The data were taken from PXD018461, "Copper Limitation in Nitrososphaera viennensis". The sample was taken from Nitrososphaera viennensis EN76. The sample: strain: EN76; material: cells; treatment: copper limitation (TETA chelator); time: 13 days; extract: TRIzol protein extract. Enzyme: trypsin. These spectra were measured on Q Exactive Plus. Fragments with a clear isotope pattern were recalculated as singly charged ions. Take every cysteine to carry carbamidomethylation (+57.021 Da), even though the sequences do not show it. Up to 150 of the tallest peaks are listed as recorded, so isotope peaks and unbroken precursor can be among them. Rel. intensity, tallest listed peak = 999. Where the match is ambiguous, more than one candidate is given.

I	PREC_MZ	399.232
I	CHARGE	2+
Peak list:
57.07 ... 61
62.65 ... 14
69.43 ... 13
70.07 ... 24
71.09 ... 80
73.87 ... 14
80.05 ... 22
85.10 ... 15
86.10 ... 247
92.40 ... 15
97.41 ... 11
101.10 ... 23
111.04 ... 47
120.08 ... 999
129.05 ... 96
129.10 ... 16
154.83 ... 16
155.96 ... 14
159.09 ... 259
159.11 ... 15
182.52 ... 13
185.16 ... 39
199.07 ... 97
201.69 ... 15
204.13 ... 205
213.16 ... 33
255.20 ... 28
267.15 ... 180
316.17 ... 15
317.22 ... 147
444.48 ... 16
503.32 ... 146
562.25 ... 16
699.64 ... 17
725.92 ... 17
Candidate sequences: {"FFSVIGK": "90%"}
Formula: C40H60N8O9
Theoretical neutral mass: 796.4483 Da
Bond coverage: 3 of 6
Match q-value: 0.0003
Taxon: Nitrososphaera viennensis
Neutral mass: 796.449 Da
Stretches of unproven order: S3-V4, G6-K7
Peak identities: 204.13 = y2, 317.22 = y3, 503.32 = y5, 129.10 = y1-18, 267.15 = a2, 185.16 = internal VI-28, 213.16 = internal VI, 86.10 = immonium L/I, 120.08 = immonium F